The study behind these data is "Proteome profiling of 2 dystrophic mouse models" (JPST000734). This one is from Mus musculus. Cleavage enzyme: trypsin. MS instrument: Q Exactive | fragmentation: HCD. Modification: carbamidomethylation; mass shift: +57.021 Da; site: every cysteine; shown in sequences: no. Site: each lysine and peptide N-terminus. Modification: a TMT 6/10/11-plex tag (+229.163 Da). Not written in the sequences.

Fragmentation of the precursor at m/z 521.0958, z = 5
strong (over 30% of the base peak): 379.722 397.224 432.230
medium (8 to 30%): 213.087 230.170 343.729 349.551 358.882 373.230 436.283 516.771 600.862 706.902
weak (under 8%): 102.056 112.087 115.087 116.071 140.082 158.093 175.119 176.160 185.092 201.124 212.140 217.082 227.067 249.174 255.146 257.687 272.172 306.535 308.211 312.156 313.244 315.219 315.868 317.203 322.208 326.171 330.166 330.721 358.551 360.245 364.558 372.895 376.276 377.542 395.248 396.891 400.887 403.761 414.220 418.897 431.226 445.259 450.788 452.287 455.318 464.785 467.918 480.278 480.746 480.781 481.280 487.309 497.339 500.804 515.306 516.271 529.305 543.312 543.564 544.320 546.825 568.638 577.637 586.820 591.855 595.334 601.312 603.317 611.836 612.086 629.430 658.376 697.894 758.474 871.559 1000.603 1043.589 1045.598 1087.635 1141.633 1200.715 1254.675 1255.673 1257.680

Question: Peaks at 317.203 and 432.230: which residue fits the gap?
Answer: Measured gap 115.027 versus residue mass 115.027: a match to aspartate (D).

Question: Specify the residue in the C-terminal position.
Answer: Arginine (R).

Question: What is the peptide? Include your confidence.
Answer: SDKREDPDLSELEKPR
Certainty: 0.99
Also possible: n/a

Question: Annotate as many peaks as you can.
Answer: y1+ (175.119); y2+ (272.172); y3+ (629.430); y3++ (315.219); y4+ (758.474); y5+ (871.559); y5++ (436.283); y6+ (1000.603); y6++ (500.804); y7+ (1087.635); y7++ (544.320); y8+ (1200.715); y8++ (600.862); y9++ (658.376); y10++ (706.902); b1+ (317.203); b2+ (432.230); b3++ (395.248); b4+++ (315.868); b5+++ (358.882); b6++ (595.334); b6+++ (397.224); b8+++ (467.918); b11+++ (577.637); y1-NH3+ (158.093); y2-NH3+ (255.146); y8-H2O++ (591.855); y10-H2O++ (697.894); b2-H2O+ (414.220); b4-NH3++ (464.785); b5-NH3++ (529.305); b6-NH3++ (586.820); DP-CO internal (185.092); LS internal (201.124); DP internal (213.087); SE internal (217.082); LSE-H2O internal (312.156); PDL internal (326.171); LSE internal (330.166); KP internal (455.318); EK internal (487.309); imm. E (102.056); imm. R-NH3 (112.087); tag ion (230.170)

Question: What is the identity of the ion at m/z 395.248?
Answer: The identity of the m/z 395.248 peak is b3++: the first 3 residues (SDK), charge 2+.